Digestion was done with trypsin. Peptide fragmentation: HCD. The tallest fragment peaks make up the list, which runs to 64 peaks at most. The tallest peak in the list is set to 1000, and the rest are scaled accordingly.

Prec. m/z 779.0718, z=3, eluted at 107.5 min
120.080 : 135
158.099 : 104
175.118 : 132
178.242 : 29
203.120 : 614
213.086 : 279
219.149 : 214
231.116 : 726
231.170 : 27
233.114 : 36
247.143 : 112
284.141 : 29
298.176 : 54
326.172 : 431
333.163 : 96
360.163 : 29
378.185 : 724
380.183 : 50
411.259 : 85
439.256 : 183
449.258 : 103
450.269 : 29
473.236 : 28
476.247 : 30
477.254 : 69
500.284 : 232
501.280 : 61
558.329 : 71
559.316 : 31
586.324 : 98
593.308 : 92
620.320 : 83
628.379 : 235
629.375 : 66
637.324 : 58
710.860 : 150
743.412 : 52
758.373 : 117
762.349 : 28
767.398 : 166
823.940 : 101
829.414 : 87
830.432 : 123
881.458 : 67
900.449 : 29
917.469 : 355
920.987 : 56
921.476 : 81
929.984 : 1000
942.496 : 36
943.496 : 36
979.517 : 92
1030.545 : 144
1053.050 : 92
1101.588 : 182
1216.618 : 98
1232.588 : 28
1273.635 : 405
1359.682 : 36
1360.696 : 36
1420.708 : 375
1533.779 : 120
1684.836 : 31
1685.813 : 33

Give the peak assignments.
imm(F) (120.080) | y1 (175.118) | a2 (203.120) | int PD (213.086) | int VF-28 (219.149) | b2 (231.116) | int VF (247.143) | int PDI (326.172) | b3 (378.185) | int PDIL (439.256) | a4 (449.258) | b4 (477.254) | y4 (500.284) | int PDILF (586.324) | y5 (628.379) | y12(2+) (637.324) | y13(2+) (710.860) | y6 (743.412) | y14(2+) (767.398) | y15(2+) (823.940) | y7 (830.432) | y16(2+) (881.458) | y8-17 (900.449) | y8 (917.469) | y17-18(2+) (920.987) | y17-17(2+) (921.476) | y17(2+) (929.984) | y18(2+) (979.517) | y9 (1030.545) | y19(2+) (1053.050) | y10 (1101.588) | y11 (1216.618) | y12 (1273.635) | y13 (1420.708) | y14 (1533.779)

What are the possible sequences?
MVFVPDILFGDAISSDKPIDR
Estimated confidence: 0.99

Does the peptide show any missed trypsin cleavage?
No.